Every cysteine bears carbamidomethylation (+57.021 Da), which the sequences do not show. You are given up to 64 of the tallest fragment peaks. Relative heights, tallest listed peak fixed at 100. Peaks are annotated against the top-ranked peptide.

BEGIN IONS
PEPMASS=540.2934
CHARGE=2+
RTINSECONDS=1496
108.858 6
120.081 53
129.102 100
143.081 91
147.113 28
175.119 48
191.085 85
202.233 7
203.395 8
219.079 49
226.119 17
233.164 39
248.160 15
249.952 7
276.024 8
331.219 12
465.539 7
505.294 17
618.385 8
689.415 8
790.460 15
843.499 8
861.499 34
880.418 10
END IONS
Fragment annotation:
* 129.102 = y1-H2O
* 191.085 = a2
* 219.079 = b2
* 861.499 = y8
* 147.113 = y1
* 505.294 = y4
* 790.460 = y7
* 248.160 = y2
* 618.385 = y5
* 843.499 = y8-H2O
* 689.415 = y6
Assignment: SMATAIKETK
Conf.: secure, 99%
Modified residues: none
Molecular formula: C45H82N12O16S
Precursor mass error: +2.8 ppm
Bond coverage: 7 of 9
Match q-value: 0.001
Neutral mass: 1078.572 Da
Residues the ladder does not order: S1-M2, K7-E8

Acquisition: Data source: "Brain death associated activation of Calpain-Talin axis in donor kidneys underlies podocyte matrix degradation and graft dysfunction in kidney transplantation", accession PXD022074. Sample origin: Homo sapiens. Conditions of this sample: run type: fraction series; material: kidney cortex biopsy, pooled; fraction: gel slice 07. The digestion used trypsin. Spectrometer: Q Exactive HF.